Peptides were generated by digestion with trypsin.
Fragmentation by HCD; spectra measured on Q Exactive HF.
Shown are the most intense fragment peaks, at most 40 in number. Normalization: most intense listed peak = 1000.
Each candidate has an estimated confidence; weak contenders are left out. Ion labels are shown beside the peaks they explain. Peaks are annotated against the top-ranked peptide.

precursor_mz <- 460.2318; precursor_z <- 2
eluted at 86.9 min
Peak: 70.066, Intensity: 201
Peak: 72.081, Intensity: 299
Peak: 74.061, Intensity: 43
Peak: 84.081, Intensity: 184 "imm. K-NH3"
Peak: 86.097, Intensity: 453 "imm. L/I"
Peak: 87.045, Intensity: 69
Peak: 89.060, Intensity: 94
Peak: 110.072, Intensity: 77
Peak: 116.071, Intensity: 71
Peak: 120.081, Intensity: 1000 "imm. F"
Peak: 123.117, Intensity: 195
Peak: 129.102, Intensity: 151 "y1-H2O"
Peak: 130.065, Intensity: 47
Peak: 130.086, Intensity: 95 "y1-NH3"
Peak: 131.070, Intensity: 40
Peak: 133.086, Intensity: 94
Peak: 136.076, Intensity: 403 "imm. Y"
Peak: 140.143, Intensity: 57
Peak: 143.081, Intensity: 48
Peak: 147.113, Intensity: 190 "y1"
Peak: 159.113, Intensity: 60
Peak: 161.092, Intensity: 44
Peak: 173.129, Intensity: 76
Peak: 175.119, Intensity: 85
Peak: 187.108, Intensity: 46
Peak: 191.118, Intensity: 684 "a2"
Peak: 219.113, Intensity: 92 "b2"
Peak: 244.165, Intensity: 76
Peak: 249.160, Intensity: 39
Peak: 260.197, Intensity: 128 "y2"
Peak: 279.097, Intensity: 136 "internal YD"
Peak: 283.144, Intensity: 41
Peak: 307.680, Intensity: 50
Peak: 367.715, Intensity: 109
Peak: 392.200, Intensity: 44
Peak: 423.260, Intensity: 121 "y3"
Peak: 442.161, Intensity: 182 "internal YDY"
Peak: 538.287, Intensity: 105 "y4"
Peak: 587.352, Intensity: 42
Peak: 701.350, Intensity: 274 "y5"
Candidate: AFYDYLK
Probability: 0.99
PTMs: none
Formula: C46H62N8O12
Calculated monoisotopic mass: 918.4487 Da
Error: +0.4 ppm
Bond coverage: 5 of 6
Precursor neutral mass: 918.449 Da
Residues whose order the peaks leave open: A1-F2